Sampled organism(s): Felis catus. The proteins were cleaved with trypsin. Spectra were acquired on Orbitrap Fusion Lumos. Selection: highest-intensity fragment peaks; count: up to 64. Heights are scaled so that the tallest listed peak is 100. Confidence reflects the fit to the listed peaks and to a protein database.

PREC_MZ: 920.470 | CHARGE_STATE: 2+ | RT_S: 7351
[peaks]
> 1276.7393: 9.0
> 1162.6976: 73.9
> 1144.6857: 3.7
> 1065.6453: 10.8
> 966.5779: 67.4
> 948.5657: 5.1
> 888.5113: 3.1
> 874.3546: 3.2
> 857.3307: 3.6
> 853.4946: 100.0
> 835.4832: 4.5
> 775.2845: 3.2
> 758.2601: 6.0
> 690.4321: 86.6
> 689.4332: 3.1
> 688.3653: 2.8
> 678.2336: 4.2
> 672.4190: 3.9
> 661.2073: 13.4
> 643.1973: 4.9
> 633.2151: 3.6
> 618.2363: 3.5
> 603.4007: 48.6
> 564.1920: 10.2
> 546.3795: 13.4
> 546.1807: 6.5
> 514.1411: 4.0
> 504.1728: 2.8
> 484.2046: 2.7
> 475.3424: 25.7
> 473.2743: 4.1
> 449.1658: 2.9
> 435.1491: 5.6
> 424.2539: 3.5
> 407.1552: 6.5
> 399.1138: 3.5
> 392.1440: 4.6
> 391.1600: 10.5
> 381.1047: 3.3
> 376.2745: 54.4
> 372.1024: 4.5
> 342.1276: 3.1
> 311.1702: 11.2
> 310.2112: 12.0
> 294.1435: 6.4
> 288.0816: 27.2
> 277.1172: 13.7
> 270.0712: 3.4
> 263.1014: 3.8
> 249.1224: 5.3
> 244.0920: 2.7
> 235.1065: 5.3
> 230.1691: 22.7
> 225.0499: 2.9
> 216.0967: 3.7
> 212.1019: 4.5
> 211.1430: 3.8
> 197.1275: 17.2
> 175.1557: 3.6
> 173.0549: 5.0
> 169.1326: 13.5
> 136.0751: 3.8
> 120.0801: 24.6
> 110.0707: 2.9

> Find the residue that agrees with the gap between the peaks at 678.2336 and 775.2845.
The interval measures 97.0509 and matches proline (P), residue mass 97.0528.

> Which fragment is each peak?
immonium F = 120.08 | immonium Y = 136.08 | int(PV-CO) = 169.13 | b(2) = 173.05 | int(PV) = 197.13 | int(NP) = 212.10 | int(SGA) = 216.10 | whole tag = 230.17 | int(DF-CO) = 235.11 | int(EN) = 244.09 | int(FE-CO) = 249.12 | int(DF) = 263.10 | b(3)-H2O = 270.07 | int(FE) = 277.12 | b(3) = 288.08 | int(PVL) = 310.21 | int(NPV) = 311.17 | y(1) = 376.27 | int(FEN) = 391.16 | int(DFE) = 392.14 | a(4) = 407.16 | int(NPVL) = 424.25 | b(4) = 435.15 | int(GDFE) = 449.17 | int(PVLY) = 473.27 | y(2) = 475.34 | b(5)-H2O = 546.18 | y(3) = 546.38 | b(5) = 564.19 | y(4) = 603.40 | b(6)-NH3 = 661.21 | y(5)-H2O = 672.42 | b(6) = 678.23 | y(5) = 690.43 | b(7)-NH3 = 758.26 | b(7) = 775.28 | y(6)-H2O = 835.48 | y(6) = 853.49 | b(8)-NH3 = 857.33 | b(8) = 874.35 | y(7)-H2O = 948.57 | y(7) = 966.58 | y(8) = 1065.65 | y(9)-H2O = 1144.69 | y(9) = 1162.70 | y(10) = 1276.74

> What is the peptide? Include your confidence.
1. DGDFENPVLYSGAVK[+229.1629] 0.99

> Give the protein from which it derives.
Endoplasmic reticulum resident protein 29 (ERP29, A0ABI8AEB0), residues 123 to 137.

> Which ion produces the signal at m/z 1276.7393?
At m/z 1276.7393: y(10), corresponding to the last 10 residues (NPVLYSGAVK), charge 1+.

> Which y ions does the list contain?
y1, y2, y3, y4, y5, y6, y7, y8, y9 and y10.